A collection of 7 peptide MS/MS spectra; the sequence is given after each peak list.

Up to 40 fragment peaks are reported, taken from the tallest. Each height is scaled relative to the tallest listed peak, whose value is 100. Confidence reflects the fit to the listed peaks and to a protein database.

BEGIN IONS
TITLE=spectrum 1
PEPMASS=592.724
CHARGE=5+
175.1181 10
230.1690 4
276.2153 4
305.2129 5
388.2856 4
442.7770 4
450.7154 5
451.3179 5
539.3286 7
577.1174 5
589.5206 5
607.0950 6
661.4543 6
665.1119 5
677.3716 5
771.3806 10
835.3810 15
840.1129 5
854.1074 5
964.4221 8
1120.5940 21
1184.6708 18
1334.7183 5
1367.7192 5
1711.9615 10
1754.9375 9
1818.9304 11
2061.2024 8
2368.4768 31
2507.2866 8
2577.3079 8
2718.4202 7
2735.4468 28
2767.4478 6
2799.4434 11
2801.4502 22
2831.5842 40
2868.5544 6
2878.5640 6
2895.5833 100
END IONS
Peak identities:
175.1181 y1
835.3810 y7
964.4221 y8
1818.9304 y13
442.7770 b2++
771.3806 y7-CH4SO
1754.9375 y13-CH4SO
2061.2024 b10-CH4SO
2767.4478 b16-H2O
305.2129 cleaved tag
Call: [+304.2071]-M[+15.9949]K[+304.2071]QEPVK[+304.2071]PEEGRDM[+15.9949]ANR
Confidence in the match: 90%

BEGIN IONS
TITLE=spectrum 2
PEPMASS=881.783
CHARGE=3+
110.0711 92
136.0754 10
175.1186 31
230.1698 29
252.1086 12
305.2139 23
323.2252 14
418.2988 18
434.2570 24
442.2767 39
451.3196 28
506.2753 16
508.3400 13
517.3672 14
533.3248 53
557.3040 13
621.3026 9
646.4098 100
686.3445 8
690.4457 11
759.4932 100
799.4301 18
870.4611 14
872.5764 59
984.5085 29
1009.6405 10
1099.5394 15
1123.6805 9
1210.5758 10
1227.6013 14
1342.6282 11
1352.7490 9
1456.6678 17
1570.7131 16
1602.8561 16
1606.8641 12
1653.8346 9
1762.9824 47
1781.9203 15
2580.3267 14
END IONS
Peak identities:
175.1186 y1
506.2753 y4
621.3026 y5
434.2570 b1
533.3248 b2
646.4098 b3
759.4932 b4
872.5764 b5
1009.6405 b6
1123.6805 b7
1352.7490 b9
442.2767 y4-CH4SO
557.3040 y5-CH4SO
686.3445 y6-CH4SO
799.4301 y7-CH4SO
984.5085 y9-CH4SO
1099.5394 y10-CH4SO
1227.6013 y11-CH4SO
1342.6282 y12-CH4SO
1456.6678 y13-CH4SO
1570.7131 y14-CH4SO
252.1086 internal-HN
110.0711 H immonium
305.2139 cleaved tag
Call: [+304.2071]-EVLLLHNNDQDNALEDLM[+15.9949]AR
Confidence in the match: 99%

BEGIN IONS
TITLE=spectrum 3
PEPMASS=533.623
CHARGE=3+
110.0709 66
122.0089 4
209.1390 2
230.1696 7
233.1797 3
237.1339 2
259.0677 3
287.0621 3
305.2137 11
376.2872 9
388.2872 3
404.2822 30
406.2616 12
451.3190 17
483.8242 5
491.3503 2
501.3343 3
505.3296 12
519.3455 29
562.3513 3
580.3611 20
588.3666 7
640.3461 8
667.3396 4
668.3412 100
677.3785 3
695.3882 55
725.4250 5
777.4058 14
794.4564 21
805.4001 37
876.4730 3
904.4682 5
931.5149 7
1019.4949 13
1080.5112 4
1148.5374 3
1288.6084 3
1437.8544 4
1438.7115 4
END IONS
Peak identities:
451.3190 y1
580.3611 y2
695.3882 y3
794.4564 y4
931.5149 y5
1080.5112 y6
406.2616 b1
519.3455 b2
668.3412 b3
805.4001 b4
904.4682 b5
1019.4949 b6
1148.5374 b7
562.3513 y2-H2O
677.3785 y3-H2O
501.3343 b2-H2O
491.3503 a2
640.3461 a3
777.4058 a4
876.4730 a5
209.1390 internal-HV-CO
237.1339 internal-HV
259.0677 internal-C[+45.9877]H-CO
287.0621 internal-C[+45.9877]H
110.0709 H immonium
305.2137 cleaved tag
Call: [+304.2071]-TIC[+45.9877]HVDEK[+304.2071]
Confidence in the match: 90%

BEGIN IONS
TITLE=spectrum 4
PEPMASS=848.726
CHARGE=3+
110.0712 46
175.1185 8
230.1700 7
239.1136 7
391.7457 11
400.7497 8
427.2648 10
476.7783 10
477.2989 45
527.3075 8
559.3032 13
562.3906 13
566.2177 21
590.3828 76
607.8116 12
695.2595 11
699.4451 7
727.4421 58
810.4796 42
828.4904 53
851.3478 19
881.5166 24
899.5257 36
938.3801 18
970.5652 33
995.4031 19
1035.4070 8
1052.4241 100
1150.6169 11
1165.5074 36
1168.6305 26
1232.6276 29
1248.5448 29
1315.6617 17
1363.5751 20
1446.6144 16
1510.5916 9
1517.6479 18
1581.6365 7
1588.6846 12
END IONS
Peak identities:
175.1185 y1
566.2177 y4
695.2595 y5
851.3478 y7
938.3801 y8
995.4031 y9
1052.4241 y10
1165.5074 y11
477.2989 b2
590.3828 b3
727.4421 b4
828.4904 b5
899.5257 b6
970.5652 b7
559.3032 b8++
1232.6276 b9
1035.4070 y10-NH3
1248.5448 y12-CH4SO
1363.5751 y13-CH4SO
1581.6365 y15-CH4SO
810.4796 b5-H2O
881.5166 b6-H2O
476.7783 b7-H2O++
1168.6305 b9-CH4SO
607.8116 b9-H2O++
1315.6617 b10-CH4SO
562.3906 a3
699.4451 a4
239.1136 internal-HT
110.0712 H immonium
Call: [+304.2071]-TAIHTAAM[+15.9949]DM[+15.9949]LGGSGVENQC[+45.9877]R
Confidence in the match: 90%

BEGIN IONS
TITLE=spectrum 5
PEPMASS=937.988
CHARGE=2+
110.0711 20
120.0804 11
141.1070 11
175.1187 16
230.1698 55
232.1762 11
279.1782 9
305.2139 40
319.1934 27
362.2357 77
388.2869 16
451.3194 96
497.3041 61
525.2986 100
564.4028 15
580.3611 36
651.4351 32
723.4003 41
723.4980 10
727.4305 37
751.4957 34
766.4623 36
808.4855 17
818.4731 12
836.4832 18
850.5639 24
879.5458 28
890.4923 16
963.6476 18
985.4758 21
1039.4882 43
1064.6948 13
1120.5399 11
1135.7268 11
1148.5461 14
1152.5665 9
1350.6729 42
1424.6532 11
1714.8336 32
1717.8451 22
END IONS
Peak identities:
451.3194 y1
580.3611 y2
727.4305 y3
890.4923 y4
1039.4882 y5
1152.5665 y6
1350.6729 y8
362.2357 b1
525.2986 b2
723.4003 b4
836.4832 b5
985.4758 b6
1148.5461 b7
1424.6532 b9
818.4731 b5-H2O
497.3041 a2
808.4855 a5
1120.5399 a7
120.0804 F immonium
305.2139 cleaved tag
Call: [+304.2071]-GYPTIC[+45.9877]YFEK[+304.2071]
Confidence in the match: 90%

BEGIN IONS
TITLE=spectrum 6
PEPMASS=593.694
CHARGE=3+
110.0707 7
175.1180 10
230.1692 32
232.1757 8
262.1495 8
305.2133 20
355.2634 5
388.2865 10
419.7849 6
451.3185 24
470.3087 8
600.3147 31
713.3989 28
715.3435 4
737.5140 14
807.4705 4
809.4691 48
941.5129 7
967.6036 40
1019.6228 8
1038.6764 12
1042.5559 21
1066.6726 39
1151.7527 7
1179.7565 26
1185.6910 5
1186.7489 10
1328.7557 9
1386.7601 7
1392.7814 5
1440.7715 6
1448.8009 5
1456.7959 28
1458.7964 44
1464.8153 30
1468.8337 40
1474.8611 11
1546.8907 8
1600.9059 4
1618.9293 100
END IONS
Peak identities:
451.3185 y1
600.3147 y2
713.3989 y3
941.5129 y5
1042.5559 y6
737.5140 b1
419.7849 b2++
967.6036 b3
1066.6726 b4
1179.7565 b5
1328.7557 b6
1038.6764 a4
305.2133 cleaved tag
Call: [+304.2071]-K[+304.2071]TEVLC[+45.9877]K[+304.2071]
Confidence in the match: 90%

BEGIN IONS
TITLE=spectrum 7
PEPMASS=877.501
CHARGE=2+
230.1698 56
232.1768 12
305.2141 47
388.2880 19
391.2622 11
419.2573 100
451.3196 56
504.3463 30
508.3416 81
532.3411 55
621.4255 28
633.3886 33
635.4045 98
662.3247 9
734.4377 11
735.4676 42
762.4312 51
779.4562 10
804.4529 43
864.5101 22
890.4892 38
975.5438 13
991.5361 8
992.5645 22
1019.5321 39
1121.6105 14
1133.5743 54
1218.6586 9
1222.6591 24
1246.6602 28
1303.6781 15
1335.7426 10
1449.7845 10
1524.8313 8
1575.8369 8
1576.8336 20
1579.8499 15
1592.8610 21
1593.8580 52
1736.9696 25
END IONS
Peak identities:
451.3196 y1
508.3416 y2
621.4255 y3
735.4676 y4
864.5101 y5
992.5645 y6
1121.6105 y7
1222.6591 y8
1335.7426 y9
419.2573 b1
532.3411 b2
633.3886 b3
762.4312 b4
890.4892 b5
1019.5321 b6
1133.5743 b7
1246.6602 b8
1303.6781 b9
975.5438 y6-NH3
391.2622 a1
504.3463 a2
734.4377 a4
991.5361 a6
1218.6586 a8
305.2141 cleaved tag
Call: [+304.2071]-NITEQENLGK[+304.2071]
Confidence in the match: 99%

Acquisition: Origin (species): Mus musculus. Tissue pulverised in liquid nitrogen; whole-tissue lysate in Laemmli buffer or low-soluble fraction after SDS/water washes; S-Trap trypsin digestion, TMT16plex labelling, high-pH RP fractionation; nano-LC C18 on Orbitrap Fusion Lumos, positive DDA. Digestion enzyme: trypsin. Tandem mass spectra were obtained on Orbitrap Fusion Lumos.